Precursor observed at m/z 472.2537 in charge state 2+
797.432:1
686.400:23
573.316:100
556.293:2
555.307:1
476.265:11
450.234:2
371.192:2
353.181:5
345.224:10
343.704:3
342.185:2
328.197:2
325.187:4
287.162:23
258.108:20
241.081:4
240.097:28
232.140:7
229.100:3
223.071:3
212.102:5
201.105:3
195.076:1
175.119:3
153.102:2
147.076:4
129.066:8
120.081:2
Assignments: 175.119 is y1; 232.140 is y2; 345.224 is y3; 476.265 is y4; 573.316 is y5; 287.162 is y5^2+; 686.400 is y6; 343.704 is y6^2+; 258.108 is b2; 371.192 is b3; 328.197 is y3-NH3; 556.293 is y5-NH3; 797.432 is y7-NH3; 240.097 is b2-H2O; 241.081 is b2-NH3; 353.181 is b3-H2O; 450.234 is b4-H2O; 201.105 is int PM-CO; 229.100 is int PM; 342.185 is int LPM
Proposed peptides:
- EQLPMLGR [99%]
Monoisotopic mass: 942.4957 Da
Backbone bonds with an ion: 6 of 7
Protein: HLA class II histocompatibility antigen gamma chain (CD74, P04233)
Residues: 28-35
Protein's organism: Homo sapiens
Order not shown by the fragments: E1-Q2

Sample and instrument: The sample comes from Homo sapiens. Fragmentation used: HCD.